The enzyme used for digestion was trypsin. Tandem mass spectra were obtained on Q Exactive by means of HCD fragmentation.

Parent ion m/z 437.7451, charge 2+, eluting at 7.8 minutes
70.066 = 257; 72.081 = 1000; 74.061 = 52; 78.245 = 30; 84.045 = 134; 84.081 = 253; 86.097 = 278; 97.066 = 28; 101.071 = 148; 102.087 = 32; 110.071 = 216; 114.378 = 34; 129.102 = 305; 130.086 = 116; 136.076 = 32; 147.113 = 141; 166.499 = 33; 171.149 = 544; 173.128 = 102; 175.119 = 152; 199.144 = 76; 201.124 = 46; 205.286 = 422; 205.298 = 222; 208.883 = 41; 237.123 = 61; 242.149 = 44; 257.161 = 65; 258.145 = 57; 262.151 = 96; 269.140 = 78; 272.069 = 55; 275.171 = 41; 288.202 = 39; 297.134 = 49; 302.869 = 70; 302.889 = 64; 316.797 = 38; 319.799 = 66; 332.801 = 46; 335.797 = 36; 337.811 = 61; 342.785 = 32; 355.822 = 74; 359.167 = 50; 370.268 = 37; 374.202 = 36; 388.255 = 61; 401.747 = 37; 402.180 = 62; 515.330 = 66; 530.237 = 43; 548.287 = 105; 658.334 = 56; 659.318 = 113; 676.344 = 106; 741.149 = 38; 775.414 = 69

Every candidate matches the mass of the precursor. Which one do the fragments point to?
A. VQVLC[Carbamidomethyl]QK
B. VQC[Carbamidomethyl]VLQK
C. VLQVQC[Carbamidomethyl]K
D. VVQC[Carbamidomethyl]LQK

The answer is D.

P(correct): 0.99
Fragment annotation:
ion	m/z
y1	147.113
y2	275.171
y3	388.255
y4	548.287
y5	676.344
y6	775.414
b2	199.144
y1-H2O	129.102
y1-NH3	130.086
y2-H2O	257.161
y2-NH3	258.145
y5-NH3	659.318
a2	171.149
int(LQ)	242.149
int(QC[Carbamidomethyl]L)	402.180
int(QC[Carbamidomethyl]LQ)	530.237
Imm-V	72.081
Imm-Q-NH3	84.045
Imm-K-NH3	84.081
Imm-L/I	86.097
Imm-Q	101.071